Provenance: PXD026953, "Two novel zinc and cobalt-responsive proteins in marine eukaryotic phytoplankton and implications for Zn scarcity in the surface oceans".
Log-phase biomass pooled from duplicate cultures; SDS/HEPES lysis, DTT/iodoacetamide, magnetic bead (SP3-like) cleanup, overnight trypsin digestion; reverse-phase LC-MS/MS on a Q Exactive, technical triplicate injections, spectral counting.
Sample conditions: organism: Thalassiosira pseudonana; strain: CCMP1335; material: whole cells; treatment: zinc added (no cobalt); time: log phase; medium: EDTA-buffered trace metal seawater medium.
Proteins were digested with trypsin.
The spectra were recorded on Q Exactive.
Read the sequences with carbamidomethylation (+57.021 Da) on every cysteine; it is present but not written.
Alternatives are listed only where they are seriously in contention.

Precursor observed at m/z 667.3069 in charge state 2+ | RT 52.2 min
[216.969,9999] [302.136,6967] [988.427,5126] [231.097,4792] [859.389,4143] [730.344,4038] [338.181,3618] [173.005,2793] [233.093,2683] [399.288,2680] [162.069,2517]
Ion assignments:
| m/z | ion |
|---|---|
| 730.34 | y6 |
| 859.39 | y7 +E |
| 988.43 | y8 +E |
| 233.09 | b2 +MT |
Ranked matches: {"MTIEEENSQPR": "90%"}
Calculated monoisotopic mass: 1332.5980 Da; Precursor mass error: +0.9 ppm; Share of listed intensity explained: 32%; Bonds covered: 4 of 10; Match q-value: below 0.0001; Precursor neutral mass: 1332.599 Da; Stretches of unproven order: M1-T2, E6-R11